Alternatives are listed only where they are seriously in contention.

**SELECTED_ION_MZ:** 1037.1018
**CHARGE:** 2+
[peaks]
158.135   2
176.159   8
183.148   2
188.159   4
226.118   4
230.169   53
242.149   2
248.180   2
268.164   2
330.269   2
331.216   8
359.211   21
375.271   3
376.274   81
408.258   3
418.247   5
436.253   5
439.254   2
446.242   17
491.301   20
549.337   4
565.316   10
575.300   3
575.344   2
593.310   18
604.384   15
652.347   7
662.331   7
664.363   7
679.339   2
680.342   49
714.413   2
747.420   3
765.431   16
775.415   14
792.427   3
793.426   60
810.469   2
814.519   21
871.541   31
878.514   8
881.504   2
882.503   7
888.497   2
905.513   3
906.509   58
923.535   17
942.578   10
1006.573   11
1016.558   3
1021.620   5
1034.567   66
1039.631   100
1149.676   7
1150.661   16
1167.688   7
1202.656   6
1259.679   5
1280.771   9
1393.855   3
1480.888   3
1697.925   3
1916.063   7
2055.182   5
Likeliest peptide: (+229.16)-ESFSLLQPAGPLLDK(+229.16), high, 99%
PTMs: a TMT 6/10/11-plex tag on the N-terminus and a TMT 6/10/11-plex tag on K15; Error: -1.6 ppm; Explained intensity: 90%; Bonds covered: 13 of 14; Protein: Death domain-containing protein (NEMVEDRAFT_v1g237924, A7RFT1)
Matched peaks: y1+ (376.274), y2+ (491.301), y3+ (604.384), y5+ (814.519), y6+ (871.541), y7+ (942.578), y8+ (1039.631), y9+ (1167.688), y10+ (1280.771), y11+ (1393.855), y12+ (1480.888), b1+ (359.211), b2+ (446.242), b3+ (593.310), b4+ (680.342), b5+ (793.426), b6+ (906.509), b7+ (1034.567), b9+ (1202.656), b10+ (1259.679), b14+ (1697.925), y8-H2O+ (1021.620), y9-H2O+ (1149.676), y9-NH3+ (1150.661), y9-H2O++ (575.344), b3-H2O+ (575.300), b4-H2O+ (662.331), b5-H2O+ (775.415), b6-H2O+ (888.497), b7-H2O+ (1016.558), a1+ (331.216), a2+ (418.247), a3+ (565.316), a4+ (652.347), a5+ (765.431), a6+ (878.514), a7+ (1006.573), int(QP) (226.118), int(LQ) (242.149), int(GPL) (268.164), int(PAGPL) (436.253), int(PLLD) (439.254), int(PAGPLL) (549.337), tag ion (230.169)

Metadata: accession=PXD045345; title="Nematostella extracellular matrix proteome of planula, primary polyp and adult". The sample was sourced from Nematostella vectensis. The peptides come from proteins digested with trypsin. Instrument of acquisition: Q Exactive.